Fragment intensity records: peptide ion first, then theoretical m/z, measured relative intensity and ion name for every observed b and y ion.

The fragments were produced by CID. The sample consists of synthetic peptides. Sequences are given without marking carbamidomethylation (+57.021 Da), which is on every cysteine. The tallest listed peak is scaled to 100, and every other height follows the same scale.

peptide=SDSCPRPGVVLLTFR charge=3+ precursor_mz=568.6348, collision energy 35
175.119	6	y1
203.066	5	b2
212.121	1	y3(2+)
290.098	4	b3
322.187	8	y2
325.205	7	y5(2+)
352.145	3	b6(2+)
374.739	7	y6(2+)
400.671	1	b7(2+)
423.235	32	y3
424.274	11	y7(2+)
429.182	2	b8(2+)
450.129	9	b4
478.716	17	b9(2+)
501.311	40	y9(2+)
528.251	44	b10(2+)
536.319	49	y4
547.182	13	b5
579.361	4	y10(2+)
584.793	23	b11(2+)
627.888	93	y11(2+)
641.335	34	b12(2+)
649.403	27	y5
691.858	6	b13(2+)
703.283	7	b6
707.903	18	y12(2+)
748.472	9	y6
751.419	100	y13(2+)
765.393	6	b14(2+)
800.336	2	b7
847.540	1	y7
857.357	1	b8
904.561	1	y8
956.425	7	b9
1001.614	2	y9
1055.494	6	b10
1168.578	1	b11

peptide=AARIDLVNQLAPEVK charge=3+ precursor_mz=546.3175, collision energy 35
188.116	1	y3(2+)
236.642	1	y4(2+)
246.181	20	y2
264.150	1	b5(2+)
272.160	1	y5(2+)
299.183	2	b3
320.692	2	b6(2+)
328.703	3	y6(2+)
370.227	17	b7(2+)
375.224	7	y3
392.732	16	y7(2+)
412.267	4	b4
427.248	23	b8(2+)
449.753	70	y8(2+)
472.277	66	y4
491.277	84	b9(2+)
499.287	22	y9(2+)
527.294	100	b5
555.830	5	y10(2+)
583.338	45	b11(2+)
613.343	7	y11(2+)
631.864	8	b12(2+)
640.378	32	b6
656.398	74	y6
696.386	17	b13(2+)
739.446	64	b7
745.920	26	b14(2+)
747.936	6	y13(2+)
783.454	4	y14(2+)
784.456	14	y7
853.489	12	b8
898.499	11	y8
981.548	8	b9
997.568	1	y9
1094.632	1	b10
1165.669	3	b11

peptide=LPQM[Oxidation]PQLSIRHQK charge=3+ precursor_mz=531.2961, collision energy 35
211.144	10	b2
275.171	4	y2
339.203	3	b3
341.211	2	y5(2+)
384.727	7	y6(2+)
412.230	6	y3
441.269	9	y7(2+)
486.238	21	b4
505.299	2	y8(2+)
553.825	91	y9(2+)
568.331	3	y4
583.291	1	b5
590.829	5	b10(2+)
627.343	55	y10(2+)
659.358	53	b11(2+)
681.415	5	y5
691.372	100	y11(2+)
711.349	6	b6
723.388	33	b12(2+)
739.898	66	y12(2+)
768.448	6	y6
824.433	2	b7
881.532	3	y7
911.466	1	b8
1009.590	1	y8
1024.550	1	b9
1106.643	1	y9
1180.651	1	b10
1317.710	1	b11

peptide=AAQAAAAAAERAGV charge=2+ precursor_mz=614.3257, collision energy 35
175.108	1	y2
246.145	9	y3
271.140	2	b3
337.185	1	y7(2+)
342.177	3	b4
402.246	26	y4
408.222	1	y9(2+)
413.214	7	b5
443.741	1	y10(2+)
479.259	2	y11(2+)
484.251	16	b6
491.757	69	b11(2+)
527.275	42	b12(2+)
531.289	23	y5
543.289	8	y12(2+)
555.786	100	b13(2+)
578.807	5	y13(2+)
602.326	25	y6
626.326	16	b8
673.363	27	y7
697.363	23	b9
744.400	18	y8
815.437	15	y9
826.405	20	b10
886.474	5	y10
957.511	3	y11
982.506	30	b11
1053.544	19	b12
1085.570	1	y12
1110.565	6	b13

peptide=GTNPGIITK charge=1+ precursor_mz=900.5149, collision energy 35
273.119	1	b3
361.245	12	y3
370.172	1	b4
427.194	1	b5
474.329	3	y4
531.350	2	y5
540.278	17	b6
628.403	100	y6
653.362	27	b7
742.446	14	y7
754.409	17	b8
843.493	1	y8

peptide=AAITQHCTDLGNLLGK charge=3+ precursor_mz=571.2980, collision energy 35
204.134	4	y2
256.166	6	b3
301.187	1	y6(2+)
317.218	3	y3
357.213	7	b4
391.684	2	b7(2+)
415.243	3	y8(2+)
430.302	2	y4
442.208	8	b8(2+)
485.272	7	b5
499.722	27	b9(2+)
544.345	9	y5
556.264	32	b10(2+)
584.774	1	b11(2+)
601.367	36	y6
614.311	10	y11(2+)
622.331	4	b6
641.796	3	b12(2+)
678.340	11	y12(2+)
698.338	13	b13(2+)
714.451	29	y7
728.864	100	y13(2+)
754.880	15	b14(2+)
782.361	6	b7
783.391	20	b15(2+)
785.406	93	y14(2+)
820.925	6	y15(2+)
829.478	16	y8
883.409	20	b8
930.525	2	y9
998.436	6	b9
1090.556	1	y10
1168.542	1	b11
1355.674	1	y12

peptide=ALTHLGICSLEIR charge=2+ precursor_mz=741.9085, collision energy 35
286.176	1	b3
288.203	9	y2
297.174	1	b6(2+)
389.200	1	y6(2+)
417.246	4	y3
423.235	12	b4
445.742	1	y7(2+)
474.253	1	y8(2+)
477.247	4	b9(2+)
530.330	3	y4
530.795	3	y9(2+)
533.789	1	b10(2+)
536.319	29	b5
593.341	7	b6
598.311	1	b11(2+)
599.324	37	y10(2+)
617.362	16	y5
649.848	41	y11(2+)
706.390	21	y12(2+)
706.425	21	b7
777.392	28	y6
866.455	12	b8
890.476	12	y7
947.498	100	y8
953.487	3	b9
1060.582	34	y9
1066.571	3	b10
1195.614	13	b11
1197.641	6	y10
1298.688	2	y11
1308.698	5	b12

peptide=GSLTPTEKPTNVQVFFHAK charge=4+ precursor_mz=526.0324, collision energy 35
168.097	1	y4(3+)
178.108	1	y3(2+)
217.120	2	y5(3+)
218.150	6	y2
250.143	1	y6(3+)
251.642	2	y4(2+)
258.145	12	b3
325.176	22	y5(2+)
325.852	11	y8(3+)
355.209	6	y3
359.193	53	b4
374.711	18	y6(2+)
397.549	7	y10(3+)
429.900	32	y11(3+)
438.740	29	y7(2+)
456.245	10	b5
488.274	19	y8(2+)
502.277	37	y4
545.296	10	y9(2+)
549.295	13	y14(3+)
557.293	4	b6
563.791	10	b11(2+)
595.819	18	y10(2+)
613.325	26	b12(2+)
628.660	4	b17(3+)
644.346	32	y11(2+)
649.346	100	y5
652.339	18	b18(3+)
677.354	4	b13(2+)
682.034	5	y18(3+)
686.336	2	b7
708.393	2	y12(2+)
726.888	3	b14(2+)
748.414	99	y6
772.915	5	y13(2+)
800.422	1	b15(2+)
814.430	3	b8
823.438	4	y14(2+)
871.965	43	y15(2+)
873.957	3	b16(2+)
876.473	17	y7
911.483	1	b9
922.489	1	y16(2+)
942.486	1	b17(2+)
975.541	1	y8
1012.531	1	b10
1022.547	1	y18(2+)
1126.574	1	b11
1190.632	1	y10
1225.642	1	b12
1287.684	1	y11

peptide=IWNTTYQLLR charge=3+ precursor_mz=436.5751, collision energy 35
144.605	1	y2(2+)
175.119	14	y1
201.147	9	y3(2+)
265.176	26	y4(2+)
288.203	79	y2
300.171	23	b2
346.708	15	y5(2+)
397.232	20	y6(2+)
401.287	100	y3
414.214	7	b3
447.756	1	y7(2+)
504.777	1	y8(2+)
515.261	1	b4
529.346	75	y4
597.817	1	y9(2+)
616.309	2	b5
692.409	15	y5
779.372	1	b6
793.457	1	y6

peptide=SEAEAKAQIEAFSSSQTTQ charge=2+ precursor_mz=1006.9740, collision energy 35
288.119	1	b3
349.172	5	y3
417.162	4	b4
464.740	1	b9(2+)
477.230	7	y4
488.199	9	b5
529.262	3	b10(2+)
564.262	12	y5
616.294	9	b6
638.314	4	b12(2+)
651.294	11	y6
687.331	16	b7
738.326	58	y7
763.378	3	y14(2+)
798.897	7	y15(2+)
815.389	42	b8
863.418	3	y16(2+)
883.416	22	b17(2+)
885.395	45	y8
898.937	10	y17(2+)
928.473	86	b9
933.939	34	b18(2+)
956.432	39	y9
963.458	11	y18(2+)
1057.516	46	b10
1085.475	49	y10
1128.553	48	b11
1198.559	23	y11
1275.622	100	b12
1326.617	11	y12
1362.654	26	b13
1397.654	15	y13
1449.686	18	b14
1525.749	9	y14
1536.718	8	b15
1596.786	5	y15
1664.776	15	b16
1725.829	1	y16
1765.824	7	b17
1796.866	1	y17
1866.872	1	b18

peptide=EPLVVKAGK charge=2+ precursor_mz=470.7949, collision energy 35
147.113	4	y1
202.137	1	y4(2+)
204.134	5	y2
227.103	4	b2
251.671	1	y5(2+)
275.171	15	y3
301.205	3	y6(2+)
333.713	1	b6(2+)
340.187	3	b3
357.747	27	y7(2+)
369.231	1	b7(2+)
397.742	5	b8(2+)
403.266	50	y4
439.255	11	b4
502.335	100	y5
538.324	4	b5
601.403	25	y6
666.419	3	b6
714.487	18	y7
737.456	1	b7
794.477	15	b8
811.540	2	y8

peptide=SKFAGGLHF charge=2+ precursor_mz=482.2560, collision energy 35
166.086	3	y1
216.134	31	b2
237.129	1	y4(2+)
246.134	1	b5(2+)
301.158	1	y6(2+)
303.145	10	y2
331.187	1	b7(2+)
363.203	18	b3
374.692	1	y7(2+)
399.716	47	b8(2+)
416.229	2	y3
434.240	13	b4
438.740	7	y8(2+)
473.251	13	y4
491.261	2	b5
530.272	25	y5
548.283	1	b6
601.309	44	y6
661.367	9	b7
748.378	100	y7
798.426	6	b8
876.473	1	y8

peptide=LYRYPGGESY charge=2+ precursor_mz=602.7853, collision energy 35
182.081	7	y1
269.113	23	y2
277.155	4	b2
347.190	1	b5(2+)
375.700	1	b6(2+)
398.156	2	y3
404.211	2	b7(2+)
433.256	17	b3
455.177	3	y4
468.732	16	b8(2+)
512.199	100	y5
512.248	100	b9(2+)
546.243	3	y9(2+)
596.319	18	b4
609.251	10	y6
693.372	5	b5
750.393	8	b6
772.315	12	y7
807.415	7	b7
928.416	17	y8
936.457	43	b8
1023.489	15	b9
1091.479	2	y9

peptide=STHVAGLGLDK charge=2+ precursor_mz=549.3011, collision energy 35
189.087	1	b2
248.629	1	b5(2+)
262.140	3	y2
273.168	1	y5(2+)
277.140	1	b6(2+)
326.146	18	b3
333.682	1	b7(2+)
337.198	1	y7(2+)
375.224	2	y3
418.735	1	b9(2+)
425.214	20	b4
432.245	6	y4
455.261	100	y9(2+)
476.248	1	b10(2+)
496.251	12	b5
505.785	5	y10(2+)
545.329	1	y5
553.273	1	b6
602.351	20	y6
666.357	6	b7
673.388	59	y7
723.378	2	b8
772.456	34	y8
836.462	3	b9
909.515	6	y9
951.489	6	b10